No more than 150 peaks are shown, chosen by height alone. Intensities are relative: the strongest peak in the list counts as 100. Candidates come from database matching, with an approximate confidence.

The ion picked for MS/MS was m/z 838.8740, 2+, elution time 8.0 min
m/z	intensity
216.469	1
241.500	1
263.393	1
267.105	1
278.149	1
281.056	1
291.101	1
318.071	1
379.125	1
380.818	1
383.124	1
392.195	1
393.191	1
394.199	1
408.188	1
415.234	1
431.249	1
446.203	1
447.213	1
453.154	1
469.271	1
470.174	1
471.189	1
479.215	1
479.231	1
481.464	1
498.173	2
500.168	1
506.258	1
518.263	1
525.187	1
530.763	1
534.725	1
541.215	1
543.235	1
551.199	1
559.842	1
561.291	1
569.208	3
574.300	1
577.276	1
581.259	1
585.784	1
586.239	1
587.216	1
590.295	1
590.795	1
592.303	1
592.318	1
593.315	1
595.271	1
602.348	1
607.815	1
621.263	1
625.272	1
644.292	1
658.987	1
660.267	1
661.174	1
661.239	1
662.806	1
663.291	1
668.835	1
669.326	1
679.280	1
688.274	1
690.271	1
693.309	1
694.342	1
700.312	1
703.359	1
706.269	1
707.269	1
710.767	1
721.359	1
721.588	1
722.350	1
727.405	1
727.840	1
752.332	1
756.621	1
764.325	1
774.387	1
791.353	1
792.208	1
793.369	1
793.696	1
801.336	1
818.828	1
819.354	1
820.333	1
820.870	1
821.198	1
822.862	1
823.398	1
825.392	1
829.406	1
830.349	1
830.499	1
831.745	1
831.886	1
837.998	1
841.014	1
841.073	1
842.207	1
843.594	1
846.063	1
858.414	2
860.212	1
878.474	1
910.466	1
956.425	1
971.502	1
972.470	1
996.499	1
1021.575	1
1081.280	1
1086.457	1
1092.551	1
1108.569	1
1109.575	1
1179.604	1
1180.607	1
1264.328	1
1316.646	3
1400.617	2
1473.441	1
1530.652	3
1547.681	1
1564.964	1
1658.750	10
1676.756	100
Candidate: EC[+57.0215]AHAHIHELSGGMK, 0.90
Modifications: carbamidomethylation on C2
Calculated monoisotopic mass: 1675.7559 Da
Precursor mass error: -13.4 ppm
Intensity explained: 76%
Bond coverage: 12 of 14
Species: Akkermansia muciniphila
Neutral mass: 1675.733 Da
Labelled peaks: 278.15 = y2, 392.20 = y4, 479.23 = y5, 498.17 = b4, 541.22 = a5, 543.24 = b9++, 551.20 = b5-H2O, 569.21 = b5, 574.30 = y6-H2O, 590.30 = y11++, 592.30 = y6, 662.81 = b12-H2O++, 694.34 = y13++, 700.31 = b13++, 706.27 = b6, 721.36 = y7, 791.35 = a7, 801.34 = b7-H2O, 819.35 = b7, 858.41 = y8, 956.43 = b8, 971.50 = y9, 1108.57 = y10, 1109.58 = y10 iso1, 1179.60 = y11, 1316.65 = y12, 1530.65 = b14, 1676.76 = precursor

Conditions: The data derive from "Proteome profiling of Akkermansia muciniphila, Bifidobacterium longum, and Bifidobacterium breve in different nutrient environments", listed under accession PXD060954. In terms of species, the sample is from Akkermansia muciniphila ATCC BAA-835. Conditions of this sample: strain: ATCC BAA-835; treatment: monoculture; medium: BHI base medium; material: cell pellet; time: 24 h. Proteolytic enzyme: trypsin. Tandem mass spectra were obtained on timsTOF Pro.